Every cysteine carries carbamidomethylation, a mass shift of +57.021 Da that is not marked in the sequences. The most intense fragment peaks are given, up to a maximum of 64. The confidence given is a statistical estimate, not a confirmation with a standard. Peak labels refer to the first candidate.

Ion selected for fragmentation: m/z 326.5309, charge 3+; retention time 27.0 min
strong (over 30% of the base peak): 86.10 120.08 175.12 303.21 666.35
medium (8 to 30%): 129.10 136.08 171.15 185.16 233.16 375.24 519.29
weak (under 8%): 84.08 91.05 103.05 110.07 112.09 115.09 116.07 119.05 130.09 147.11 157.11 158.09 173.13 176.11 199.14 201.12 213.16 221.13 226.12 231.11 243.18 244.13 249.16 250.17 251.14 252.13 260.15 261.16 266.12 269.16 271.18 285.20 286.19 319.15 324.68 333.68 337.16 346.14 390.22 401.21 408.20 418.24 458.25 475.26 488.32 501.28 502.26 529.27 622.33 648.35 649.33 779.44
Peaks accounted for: 175.12: y1 +R | 303.21: y2 +K | 418.24: y3 +D | 519.29: y4 +T | 260.15: y4^2 | 666.35: y5 +F | 333.68: y5^2 | 779.44: y6 +L | 390.22: y6^2 | 199.14: b2 +VV | 157.11: y1-18 | 158.09: y1-17 | 285.20: y2-18 | 286.19: y2-17 | 401.21: y3-17 | 501.28: y4-18 | 502.26: y4-17 | 251.14: y4-18^2 | 648.35: y5-18 | 649.33: y5-17 | 324.68: y5-18^2 | 171.15: a2 | 185.16: internal VL-28 | 213.16: internal VL | 233.16: internal LF-28 | 244.13: internal DK | 261.16: internal LF | 84.08: immonium K-17 | 86.10: immonium L/I | 112.09: immonium R-17 | 120.08: immonium F
Proposed peptides:
#1 VVLFTDKR	99%
Molecular formula: C45H76N12O12
Theoretical neutral mass: 976.5706 Da
Explained intensity: 82%
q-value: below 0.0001
Organism: Toxoplasma gondii
Measured neutral mass: 976.571 Da

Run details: Sampled organism(s): Toxoplasma gondii ME49. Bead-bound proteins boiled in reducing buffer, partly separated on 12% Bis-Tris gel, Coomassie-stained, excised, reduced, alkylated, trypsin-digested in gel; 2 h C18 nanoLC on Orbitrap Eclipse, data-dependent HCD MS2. The sample: strain: ME49; extract: in-gel tryptic digest. Peptides were generated by digestion with trypsin. Source instrument: Orbitrap Eclipse.